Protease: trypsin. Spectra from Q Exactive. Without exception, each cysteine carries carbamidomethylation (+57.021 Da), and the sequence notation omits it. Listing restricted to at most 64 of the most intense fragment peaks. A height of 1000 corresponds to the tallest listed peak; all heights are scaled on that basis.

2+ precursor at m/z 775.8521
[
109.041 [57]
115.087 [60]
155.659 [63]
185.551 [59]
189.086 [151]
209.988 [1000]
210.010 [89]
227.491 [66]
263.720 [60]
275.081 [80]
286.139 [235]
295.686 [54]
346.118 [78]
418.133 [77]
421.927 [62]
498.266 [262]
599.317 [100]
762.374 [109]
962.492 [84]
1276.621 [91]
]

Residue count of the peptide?
It has 13 residues.

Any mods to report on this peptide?
The answer is no.

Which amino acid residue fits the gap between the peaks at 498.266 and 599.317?
Observed 101.051, residue mass 101.048, matched to threonine (T).

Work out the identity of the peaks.
y4: 498.266
y6: 762.374
y5: 599.317
y11: 1276.621
y8: 962.492
b2: 275.081
b3: 346.118

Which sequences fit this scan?
  CNANESLYTPPER [99%]

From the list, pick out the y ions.
y4, y5, y6, y8 and y11.